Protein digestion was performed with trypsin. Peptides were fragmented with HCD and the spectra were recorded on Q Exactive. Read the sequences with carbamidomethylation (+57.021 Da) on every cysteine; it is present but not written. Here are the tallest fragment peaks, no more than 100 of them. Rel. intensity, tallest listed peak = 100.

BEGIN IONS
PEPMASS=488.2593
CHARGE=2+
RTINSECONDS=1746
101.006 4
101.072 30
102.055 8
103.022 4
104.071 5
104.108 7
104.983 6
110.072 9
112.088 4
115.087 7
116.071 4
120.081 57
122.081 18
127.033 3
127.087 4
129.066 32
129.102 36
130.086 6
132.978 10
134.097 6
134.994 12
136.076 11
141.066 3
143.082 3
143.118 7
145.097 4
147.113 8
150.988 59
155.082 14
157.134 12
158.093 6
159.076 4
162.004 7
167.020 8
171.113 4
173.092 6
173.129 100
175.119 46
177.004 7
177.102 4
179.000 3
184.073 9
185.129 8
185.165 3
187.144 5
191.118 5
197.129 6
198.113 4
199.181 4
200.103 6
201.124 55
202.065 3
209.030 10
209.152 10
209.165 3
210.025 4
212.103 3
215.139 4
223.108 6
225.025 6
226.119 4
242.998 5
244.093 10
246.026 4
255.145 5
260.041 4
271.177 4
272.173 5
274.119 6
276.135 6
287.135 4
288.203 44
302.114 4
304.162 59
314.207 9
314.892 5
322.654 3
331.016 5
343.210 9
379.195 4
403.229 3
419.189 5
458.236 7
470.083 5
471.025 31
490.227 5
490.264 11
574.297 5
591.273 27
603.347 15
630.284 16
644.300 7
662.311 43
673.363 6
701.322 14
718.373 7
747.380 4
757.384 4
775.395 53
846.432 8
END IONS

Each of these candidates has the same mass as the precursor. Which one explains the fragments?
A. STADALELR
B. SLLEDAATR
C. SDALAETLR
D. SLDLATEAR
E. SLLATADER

It is E, SLLATADER. Per candidate, the matched b and y ions number 2 for A, 5 for B, 2 for C, 3 for D and 9 for E.

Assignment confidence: high, 99%
Peaks accounted for: 102.055 is Imm-E | 112.088 is Imm-R-NH3 | 158.093 is y1-NH3 | 173.129 is a2 | 175.119 is y1 | 201.124 is b2 | 287.135 is y2-NH3 | 304.162 is y2 | 314.207 is b3 | 322.654 is y6-H2O++ | 379.195 is y7-H2O++ | 419.189 is y3 | 490.227 is y4 | 591.273 is y5 | 644.300 is y6-H2O | 662.311 is y6 | 757.384 is y7-H2O | 775.395 is y7
Probably mixed in: GAAGDLSDIR, charge 2, m/z 487.75; its peaks: 129.066 is b2 | 200.103 is b3 | 288.203 is y2 | 403.229 is y3 | 490.264 is y4 | 603.347 is y5 | 718.373 is y6 | 846.432 is y8